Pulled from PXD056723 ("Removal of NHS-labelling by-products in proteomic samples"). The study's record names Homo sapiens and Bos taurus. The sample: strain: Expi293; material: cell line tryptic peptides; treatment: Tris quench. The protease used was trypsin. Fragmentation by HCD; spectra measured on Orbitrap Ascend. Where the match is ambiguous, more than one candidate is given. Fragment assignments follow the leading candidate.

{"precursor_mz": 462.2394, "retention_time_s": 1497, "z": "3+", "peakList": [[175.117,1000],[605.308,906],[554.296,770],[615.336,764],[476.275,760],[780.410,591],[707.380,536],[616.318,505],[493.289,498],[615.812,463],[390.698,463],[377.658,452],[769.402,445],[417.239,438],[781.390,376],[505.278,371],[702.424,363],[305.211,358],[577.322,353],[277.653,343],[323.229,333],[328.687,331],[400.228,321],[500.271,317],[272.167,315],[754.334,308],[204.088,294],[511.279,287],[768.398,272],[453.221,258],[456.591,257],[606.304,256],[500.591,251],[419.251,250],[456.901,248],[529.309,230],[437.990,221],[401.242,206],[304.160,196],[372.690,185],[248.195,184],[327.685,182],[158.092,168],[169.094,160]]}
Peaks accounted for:
158.092 y1-NH3+
175.117 y1+
277.653 y4++
304.160 y2+
305.211 cleaved tag
390.698 y6++
417.239 y3+
419.251 b1+
476.275 b2+
554.296 y4+
577.322 a3+
605.308 b3+
Proposed sequence: [TMTpro]-NGEPEHIER
Confidence in the match: confident
Modified residues: a TMTpro tag on the N-terminus; Formula: C52[13C]7H94N16[15N]2O20; Precursor error: -7.5 ppm; Bond coverage: 7 of 8; Taxon: Homo sapiens; Neutral mass: 1383.696 Da; Cleavage: one end was not made by the enzyme